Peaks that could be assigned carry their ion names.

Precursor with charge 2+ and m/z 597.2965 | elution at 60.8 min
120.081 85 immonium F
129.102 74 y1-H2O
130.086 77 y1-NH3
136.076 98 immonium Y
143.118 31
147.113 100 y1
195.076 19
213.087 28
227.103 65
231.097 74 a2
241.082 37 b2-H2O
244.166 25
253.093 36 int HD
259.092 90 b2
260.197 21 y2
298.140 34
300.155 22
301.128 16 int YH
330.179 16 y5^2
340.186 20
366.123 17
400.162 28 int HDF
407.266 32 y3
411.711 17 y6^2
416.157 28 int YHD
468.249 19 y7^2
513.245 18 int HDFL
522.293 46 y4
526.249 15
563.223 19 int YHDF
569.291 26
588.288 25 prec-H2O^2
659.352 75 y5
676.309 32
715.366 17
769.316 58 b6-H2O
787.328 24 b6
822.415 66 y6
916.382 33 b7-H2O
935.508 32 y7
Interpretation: EELYHDFLK (almost certain)
Modifications: none | Theoretical neutral mass: 1192.5764 Da | Explained intensity: 78% | Bond coverage: 7 of 8 | Observed mass: 1192.578 Da | Cleavage: one end was not made by the enzyme

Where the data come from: The sample: organism: Metallosphaera javensis; material: whole cells; treatment: none (host monoculture). Digestion of the proteins employed trypsin. The spectra come from Orbitrap Exploris 480, and fragmentation was by HCD.